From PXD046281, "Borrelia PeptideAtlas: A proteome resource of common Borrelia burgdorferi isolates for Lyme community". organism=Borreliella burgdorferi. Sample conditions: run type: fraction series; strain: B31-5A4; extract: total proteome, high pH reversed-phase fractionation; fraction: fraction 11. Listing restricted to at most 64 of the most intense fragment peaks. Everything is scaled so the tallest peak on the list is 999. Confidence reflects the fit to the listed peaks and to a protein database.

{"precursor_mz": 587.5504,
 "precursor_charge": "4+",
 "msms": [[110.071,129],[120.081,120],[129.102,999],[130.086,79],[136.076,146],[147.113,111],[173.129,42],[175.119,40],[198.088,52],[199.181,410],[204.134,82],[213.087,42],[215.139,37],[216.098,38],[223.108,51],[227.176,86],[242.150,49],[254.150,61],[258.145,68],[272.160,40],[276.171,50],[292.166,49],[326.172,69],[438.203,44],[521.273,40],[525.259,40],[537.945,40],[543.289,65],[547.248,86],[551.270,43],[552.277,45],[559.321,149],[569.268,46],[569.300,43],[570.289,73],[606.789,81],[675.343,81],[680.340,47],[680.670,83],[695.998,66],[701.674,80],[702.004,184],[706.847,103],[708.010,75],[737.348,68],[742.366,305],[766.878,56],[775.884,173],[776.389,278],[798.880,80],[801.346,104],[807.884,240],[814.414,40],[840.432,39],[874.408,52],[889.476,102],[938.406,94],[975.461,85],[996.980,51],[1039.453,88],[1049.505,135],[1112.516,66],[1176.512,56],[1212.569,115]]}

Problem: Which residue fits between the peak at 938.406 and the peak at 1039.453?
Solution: Delta = 101.047; match: threonine (T) (residue mass 101.048).

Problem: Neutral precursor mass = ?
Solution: Neutral mass = 4 × (m/z − 1.00728) = 2346.172 Da.

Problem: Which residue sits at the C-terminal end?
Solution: K, lysine.

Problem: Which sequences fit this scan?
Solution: IIQSYKPDIIHTHSEFSM[+15.9949]GK (0.99)

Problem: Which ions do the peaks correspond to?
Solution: 110.071 (H immonium), 120.081 (F immonium), 129.102 (y1-H2O), 130.086 (y1-NH3), 136.076 (Y immonium), 147.113 (y1), 199.181 (a2), 204.134 (y2), 227.176 (b2), 326.172 (int(PDI)), 438.203 (y4), 521.273 (y5-CH4SO), 737.348 (y7-CH4SO), 775.884 (y14-CH4SO^2), 776.389 (y14-CH4SO^2+i), 798.880 (y14-H2O^2), 801.346 (y7), 807.884 (y14^2), 874.408 (y8-CH4SO), 938.406 (y8), 975.461 (y9-CH4SO), 996.980 (y17^2), 1039.453 (y9), 1112.516 (y10-CH4SO), 1176.512 (y10)

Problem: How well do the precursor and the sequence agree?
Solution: The deviation from the calculated m/z of 587.5492 is +2.0 ppm.

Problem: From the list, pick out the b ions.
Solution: b2.

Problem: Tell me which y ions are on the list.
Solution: y1, y2, y4, y7, y8, y9, y10, y14 and y17.